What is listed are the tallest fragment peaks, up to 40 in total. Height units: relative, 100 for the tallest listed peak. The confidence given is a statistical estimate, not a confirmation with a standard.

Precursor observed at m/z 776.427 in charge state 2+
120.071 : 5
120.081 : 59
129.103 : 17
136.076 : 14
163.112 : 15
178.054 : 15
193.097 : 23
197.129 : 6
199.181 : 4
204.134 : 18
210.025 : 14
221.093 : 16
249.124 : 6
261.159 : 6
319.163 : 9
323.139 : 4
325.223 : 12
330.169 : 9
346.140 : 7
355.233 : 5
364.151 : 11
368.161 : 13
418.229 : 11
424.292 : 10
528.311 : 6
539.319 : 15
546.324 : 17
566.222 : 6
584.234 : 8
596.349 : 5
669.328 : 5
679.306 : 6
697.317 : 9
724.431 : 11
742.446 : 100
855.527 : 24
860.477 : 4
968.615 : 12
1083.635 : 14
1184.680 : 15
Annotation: 204.134 [y2]; 319.163 [y3]; 418.229 [y4]; 546.324 [y5]; 742.446 [y7]; 855.527 [y8]; 968.615 [y9]; 1083.635 [y10]; 1184.680 [y11]; 221.093 [b2]; 368.161 [b3]; 584.234 [b5]; 697.317 [b6]; 129.103 [y1-H2O]; 528.311 [y5-H2O]; 724.431 [y7-H2O]; 566.222 [b5-H2O]; 679.306 [b6-H2O]; 193.097 [a2]; 197.129 [internal PV]; 249.124 [internal FT]; 325.223 [internal PVK]; 346.140 [internal FTD-H2O]; 364.151 [internal FTD]; 424.292 [internal PVKV]; 539.319 [internal PVKVD]; 120.081 [immonium F]; 136.076 [immonium Y]
Assignment: GYFTDLIPVKVDGK (confidence 99%)
Chemical formula: C73H114N16O21
Calculated monoisotopic mass: 1550.8344 Da
Share of listed intensity explained: 84%
Bond coverage: 10 of 13
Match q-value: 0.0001

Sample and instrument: The protease used was trypsin. These are HCD spectra acquired on Q Exactive.